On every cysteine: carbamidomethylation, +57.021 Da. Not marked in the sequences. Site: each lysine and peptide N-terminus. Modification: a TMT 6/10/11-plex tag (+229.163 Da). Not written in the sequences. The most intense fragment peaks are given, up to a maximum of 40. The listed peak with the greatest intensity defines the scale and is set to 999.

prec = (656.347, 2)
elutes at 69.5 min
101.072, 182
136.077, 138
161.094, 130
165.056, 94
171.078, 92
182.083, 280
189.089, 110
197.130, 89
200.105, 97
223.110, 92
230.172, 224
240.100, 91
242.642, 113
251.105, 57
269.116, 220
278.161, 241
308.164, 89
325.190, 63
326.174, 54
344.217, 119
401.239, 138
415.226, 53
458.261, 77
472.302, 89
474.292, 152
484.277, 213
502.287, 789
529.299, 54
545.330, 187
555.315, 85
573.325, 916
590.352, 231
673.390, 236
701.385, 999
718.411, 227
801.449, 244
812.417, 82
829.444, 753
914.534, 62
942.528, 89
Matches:
  NGTAQQLTSY (very high, 99%)
Elemental formula: C53[13C]4H91N14[15N]O20
Calculated mass: 1310.6669 Da
Bond coverage: 9 of 9
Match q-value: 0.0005
Protein's organism: Desulfitobacterium hafniense
Neutral mass: 1310.679 Da
Residues whose order the peaks leave open: none
Explained peaks: 701.385 b5; 573.325 b4; 502.287 b3; 829.444 b6; 182.083 y1; 801.449 a6; 673.390 a5; 230.172 cleaved tag; 269.116 y2; 484.277 b3-H2O; 545.330 a4; 101.072 immonium Q; 474.292 a3; 401.239 b2; 136.077 immonium Y; 161.094 TS-CO internal; 344.217 b1; 189.089 TS internal; 200.105 AQ internal; 171.078 TS-H2O internal; 942.528 b7; 555.315 b4-H2O; 812.417 b6-NH3; 914.534 a7; 251.105 y2-H2O

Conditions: Derived from Desulfitobacterium hafniense DCB-2. Sample conditions: strain: DCB-2; material: cells; extract: OFF-Gel peptide fraction; fraction: 07. Protease: trypsin. The fragmentation method was HCD, and the measurements were made on Orbitrap Fusion Lumos.